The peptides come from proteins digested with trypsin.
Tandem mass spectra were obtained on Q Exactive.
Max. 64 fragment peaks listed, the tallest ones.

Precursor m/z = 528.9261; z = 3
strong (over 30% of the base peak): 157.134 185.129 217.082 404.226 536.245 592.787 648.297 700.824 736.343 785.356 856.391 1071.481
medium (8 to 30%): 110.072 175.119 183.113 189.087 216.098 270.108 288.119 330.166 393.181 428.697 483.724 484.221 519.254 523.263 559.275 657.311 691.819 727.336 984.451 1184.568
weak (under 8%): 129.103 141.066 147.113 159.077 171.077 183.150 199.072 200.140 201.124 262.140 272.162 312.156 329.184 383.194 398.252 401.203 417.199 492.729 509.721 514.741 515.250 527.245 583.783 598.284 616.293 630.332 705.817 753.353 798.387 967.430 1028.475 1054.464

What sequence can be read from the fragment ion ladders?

The precursor appears at m/z 528.9261 with charge 3+; its neutral mass is 1583.756 Da.

The y ions, taken from the C-terminus, build up from water plus a proton (19.018):
y1 175.119: +156.101 = R
y3 404.226: +229.107 = a gap (could be Q + T, in either order)
y4 519.254: +115.028 = D
y5 648.297: +129.043 = E
y6 785.356: +137.059 = H
y7 856.391: +71.035 = A
y8 984.451: +128.060 = Q
y9 1071.481: +87.030 = S
y10 1184.568: +113.087 = L/I
Going from the last y ion to the whole peptide (MH+): 400.20 = an open gap

Start at 1.007 (a proton) and follow the b series from the N-terminus:
b2 185.129: +184.122 = a gap (could be A + L/I, in either order)
b3 272.162: +87.033 = S
b4 401.203: +129.041 = E

These singly charged ions give only part of the sequence: [gap 184.122]SELSQAHED[gap 229.107]R. L stands for leucine or isoleucine, which have the same mass.

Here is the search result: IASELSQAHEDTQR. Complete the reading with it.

IA accounts for the 184.122 gap (calc. 184.121).
TQ accounts for the 229.107 gap (calc. 229.106).
Peptide mass: 1583.754 Da (calculated).

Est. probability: 0.99
Identified fragments:
ion	m/z
y1	175.119
y3	404.226
y4	519.254
y5	648.297
y6	785.356
y6 2+	393.181
y7	856.391
y7 2+	428.697
y8	984.451
y8 2+	492.729
y9	1071.481
y9 2+	536.245
y10	1184.568
y10 2+	592.787
y11 2+	657.311
y12 2+	700.824
y13 2+	736.343
b2	185.129
b3	272.162
b4	401.203
y8-NH3	967.430
y8-H2O 2+	483.724
y8-NH3 2+	484.221
y9-NH3	1054.464
y9-H2O 2+	527.245
y10-H2O 2+	583.783
y12-H2O 2+	691.819
y13-H2O 2+	727.336
b4-H2O	383.194
a2	157.134
internal AS-H2O	141.066
internal AS	159.077
internal LS-H2O	183.113
internal SE-CO	189.087
internal SE-H2O	199.072
internal LS	201.124
internal SQ	216.098
internal SE	217.082
internal ASE-H2O	270.108
internal ASE	288.119
internal SEL-H2O	312.156
internal LSQ	329.184
internal SEL	330.166
internal SELS	417.199
imm H	110.072